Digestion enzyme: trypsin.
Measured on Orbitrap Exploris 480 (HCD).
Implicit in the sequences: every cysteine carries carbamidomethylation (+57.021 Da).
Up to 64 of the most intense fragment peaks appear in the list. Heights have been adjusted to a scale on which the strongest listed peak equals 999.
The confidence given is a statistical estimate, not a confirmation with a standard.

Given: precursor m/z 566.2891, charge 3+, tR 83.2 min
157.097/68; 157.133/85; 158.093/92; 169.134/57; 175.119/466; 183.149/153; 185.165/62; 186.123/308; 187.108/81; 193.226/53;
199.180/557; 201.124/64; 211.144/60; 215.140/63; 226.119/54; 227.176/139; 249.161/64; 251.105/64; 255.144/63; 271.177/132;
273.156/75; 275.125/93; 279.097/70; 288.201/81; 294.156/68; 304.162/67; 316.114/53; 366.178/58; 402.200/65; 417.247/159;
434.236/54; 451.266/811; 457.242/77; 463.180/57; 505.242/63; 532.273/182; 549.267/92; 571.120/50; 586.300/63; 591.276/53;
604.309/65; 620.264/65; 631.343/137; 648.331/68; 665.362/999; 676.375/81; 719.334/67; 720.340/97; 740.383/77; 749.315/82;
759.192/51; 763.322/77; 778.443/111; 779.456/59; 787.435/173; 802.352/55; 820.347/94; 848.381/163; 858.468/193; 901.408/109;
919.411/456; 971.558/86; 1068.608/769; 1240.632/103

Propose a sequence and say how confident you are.
VGGDKFDEAIVN[Deamidated]YIR (near certain, 99%)

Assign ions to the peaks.
- b2, 157.097
- y1-NH3, 158.093
- y1, 175.119
- a3, 186.123
- internal N[Deamidated]Y-CO, 251.105
- y2-NH3, 271.177
- internal N[Deamidated]Y, 279.097
- y2, 288.201
- internal DEA, 316.114
- y3-NH3, 434.236
- y3, 451.266
- b5, 457.242
- internal FDEA, 463.180
- y4-NH3, 549.267
- b6-H2O, 586.300
- b6, 604.309
- y5-NH3, 648.331
- y5, 665.362
- b7, 719.334
- y6, 778.443
- b8, 848.381
- b9-H2O, 901.408
- b9, 919.411
- y10, 1240.632

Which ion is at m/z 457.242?
m/z 457.242 represents b5, namely the first 5 residues (VGGDK), charge 1+.

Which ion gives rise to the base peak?
m/z 665.362 is due to y5, that is, the last 5 residues (VNYIR), charge 1+.

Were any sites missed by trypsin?
1: after K5.

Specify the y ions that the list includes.
y1, y2, y3, y5, y6 and y10.